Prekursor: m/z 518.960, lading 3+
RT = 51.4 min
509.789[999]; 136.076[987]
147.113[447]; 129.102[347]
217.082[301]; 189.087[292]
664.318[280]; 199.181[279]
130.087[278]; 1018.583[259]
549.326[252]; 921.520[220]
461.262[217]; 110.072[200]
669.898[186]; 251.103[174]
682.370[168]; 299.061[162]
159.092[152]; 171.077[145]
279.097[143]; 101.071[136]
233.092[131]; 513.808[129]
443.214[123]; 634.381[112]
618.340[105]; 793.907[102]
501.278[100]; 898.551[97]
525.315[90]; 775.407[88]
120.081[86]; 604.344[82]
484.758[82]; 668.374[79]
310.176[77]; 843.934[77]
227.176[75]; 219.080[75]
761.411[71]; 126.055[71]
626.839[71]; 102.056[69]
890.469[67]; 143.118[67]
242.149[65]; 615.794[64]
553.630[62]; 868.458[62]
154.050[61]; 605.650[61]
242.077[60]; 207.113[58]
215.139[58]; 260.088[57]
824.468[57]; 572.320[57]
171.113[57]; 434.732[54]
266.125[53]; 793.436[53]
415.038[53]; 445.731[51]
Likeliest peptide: SEAGLAGAPARAVSAVK (fairly high)
Molecular formula: C66H115N21O22 | Monoisotopic mass: 1553.8526 Da | Share of listed intensity explained: 26% | Bonds covered: 6 of 16
Peak labels:
509.789[999] ?; 136.076[987] ?
147.113[447] y_1; 129.102[347] y_1-H2O
217.082[301] b_2; 189.087[292] a_2
664.318[280] ?; 199.181[279] ?
130.087[278] y_1-NH3; 1018.583[259] ?
549.326[252] y_12++; 921.520[220] ?
461.262[217] ?; 110.072[200] ?
669.898[186] y_15++; 251.103[174] ?
682.370[168] ?; 299.061[162] ?
159.092[152] ?; 171.077[145] ?
279.097[143] ?; 101.071[136] ?
233.092[131] ?; 513.808[129] y_11++
443.214[123] ?; 634.381[112] y_14++
618.340[105] ?; 793.907[102] ?
501.278[100] ?; 898.551[97] y_9
525.315[90] ?; 775.407[88] ?
120.081[86] ?; 604.344[82] ?
484.758[82] ?; 668.374[79] ?
310.176[77] ?; 843.934[77] ?
227.176[75] ?; 219.080[75] ?
761.411[71] ?; 126.055[71] ?
626.839[71] ?; 102.056[69] Imm-E
890.469[67] ?; 143.118[67] ?
242.149[65] internal AGL; 615.794[64] ?
553.630[62] ?; 868.458[62] ?
154.050[61] ?; 605.650[61] ?
242.077[60] ?; 207.113[58] ?
215.139[58] ?; 260.088[57] ?
824.468[57] ?; 572.320[57] ?
171.113[57] ?; 434.732[54] ?
266.125[53] ?; 793.436[53] ?
415.038[53] ?; 445.731[51] ?

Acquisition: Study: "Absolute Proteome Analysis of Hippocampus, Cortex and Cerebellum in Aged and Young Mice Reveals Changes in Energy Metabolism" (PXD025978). Species: Mus musculus. Brain regions lysed in SDS; MED FASP digestion with LysC then trypsin without cysteine alkylation; LC-MS/MS on Q Exactive HF; MaxQuant analysis with total protein approach quantification. The sample: strain: C57BL/10J; extract: SDS lysate, MED FASP LysC and trypsin digest. Digestion protease: trypsin. Setup: Q Exactive HF, HCD.